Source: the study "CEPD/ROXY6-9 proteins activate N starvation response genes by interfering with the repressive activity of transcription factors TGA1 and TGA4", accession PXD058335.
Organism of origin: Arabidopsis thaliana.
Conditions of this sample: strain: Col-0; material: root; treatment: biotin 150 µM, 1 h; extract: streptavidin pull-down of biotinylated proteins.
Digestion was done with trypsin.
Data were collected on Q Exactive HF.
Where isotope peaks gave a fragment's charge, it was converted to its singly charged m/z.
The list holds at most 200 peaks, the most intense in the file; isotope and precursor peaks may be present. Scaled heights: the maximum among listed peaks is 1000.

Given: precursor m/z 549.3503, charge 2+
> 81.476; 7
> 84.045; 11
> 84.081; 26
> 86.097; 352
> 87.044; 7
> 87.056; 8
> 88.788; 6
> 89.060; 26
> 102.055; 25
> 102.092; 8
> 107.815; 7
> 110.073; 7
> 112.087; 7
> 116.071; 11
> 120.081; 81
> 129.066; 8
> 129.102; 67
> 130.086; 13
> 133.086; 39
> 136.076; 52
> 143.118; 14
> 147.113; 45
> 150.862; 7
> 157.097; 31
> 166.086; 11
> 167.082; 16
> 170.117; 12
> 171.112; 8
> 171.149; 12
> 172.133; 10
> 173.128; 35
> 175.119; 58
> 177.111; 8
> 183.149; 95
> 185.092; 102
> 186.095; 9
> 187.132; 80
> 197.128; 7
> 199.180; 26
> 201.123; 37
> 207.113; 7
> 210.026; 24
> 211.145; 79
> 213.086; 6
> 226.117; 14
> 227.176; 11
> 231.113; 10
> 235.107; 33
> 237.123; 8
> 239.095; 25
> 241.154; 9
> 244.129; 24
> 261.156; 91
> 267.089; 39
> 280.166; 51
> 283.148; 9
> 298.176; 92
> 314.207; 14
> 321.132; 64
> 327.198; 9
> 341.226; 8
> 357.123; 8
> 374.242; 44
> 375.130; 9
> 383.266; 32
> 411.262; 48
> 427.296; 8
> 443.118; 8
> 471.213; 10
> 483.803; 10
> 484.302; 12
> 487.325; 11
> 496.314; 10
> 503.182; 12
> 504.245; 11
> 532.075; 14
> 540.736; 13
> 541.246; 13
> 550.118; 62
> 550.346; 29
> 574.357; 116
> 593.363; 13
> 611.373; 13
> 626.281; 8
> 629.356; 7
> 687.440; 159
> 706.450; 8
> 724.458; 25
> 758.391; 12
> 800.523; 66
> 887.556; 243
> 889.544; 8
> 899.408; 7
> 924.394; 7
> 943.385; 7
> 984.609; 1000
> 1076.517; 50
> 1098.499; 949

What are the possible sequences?
IPSILSLINK
Chance of being right: 0.99

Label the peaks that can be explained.
imm. K-17	84.08
imm. L/I	86.10
imm. N	87.06
y1-18	129.10
y1-17	130.09
y1	147.11
int(PS-28)	157.10
int(PS-18)	167.08
int(SI-28)	173.13
a2	183.15
int(PS)	185.09
int(PS) 13C	186.10
int(IL-28)	199.18
int(SI)	201.12
b2	211.15
int(IL)	227.18
y2-17	244.13
y2	261.16
b3-18	280.17
b3	298.18
int(SIL)	314.21
y3	374.24
a4	383.27
b4	411.26
y9-18^2	483.80
y4	487.33
y5	574.36
b6-18	593.36
b6	611.37
y6	687.44
b7-18	706.45
b7	724.46
y7	800.52
y8	887.56
y9	984.61

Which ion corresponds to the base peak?
The signal at m/z 984.609 corresponds to y9, namely the last 9 residues (PSILSLINK), charge 1+.

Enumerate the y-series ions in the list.
y1, y2, y3, y4, y5, y6, y7, y8 and y9.

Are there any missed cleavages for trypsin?
No missed sites.